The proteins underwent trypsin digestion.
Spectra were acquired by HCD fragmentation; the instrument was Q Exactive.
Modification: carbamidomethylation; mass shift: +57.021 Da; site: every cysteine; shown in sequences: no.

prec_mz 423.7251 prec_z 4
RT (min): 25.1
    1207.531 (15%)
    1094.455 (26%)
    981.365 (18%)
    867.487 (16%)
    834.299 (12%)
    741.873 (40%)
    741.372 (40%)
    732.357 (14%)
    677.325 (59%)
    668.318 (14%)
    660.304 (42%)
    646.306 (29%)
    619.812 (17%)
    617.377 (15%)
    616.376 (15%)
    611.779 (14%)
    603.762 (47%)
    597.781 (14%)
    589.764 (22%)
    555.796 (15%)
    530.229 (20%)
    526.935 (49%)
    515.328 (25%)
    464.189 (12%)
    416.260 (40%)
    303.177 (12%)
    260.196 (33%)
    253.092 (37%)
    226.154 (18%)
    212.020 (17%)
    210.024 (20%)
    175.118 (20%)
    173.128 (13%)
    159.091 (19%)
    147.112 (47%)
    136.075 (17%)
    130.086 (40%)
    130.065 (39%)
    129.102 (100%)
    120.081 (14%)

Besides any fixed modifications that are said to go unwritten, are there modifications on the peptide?
Nope.

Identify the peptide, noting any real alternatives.
#1 LPKDEGTCRDFILK (prob. 0.99)

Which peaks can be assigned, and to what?
y1 +K = 147.112; y2 +L = 260.196; y10²⁺ = 619.812; y11²⁺ +D = 677.325; y13³⁺ +PK = 526.935; b7 = 741.372; b11²⁺ = 660.304; y1-H2O = 129.102; y1-NH3 = 130.086; y11-H2O²⁺ = 668.318; imm(F) = 120.081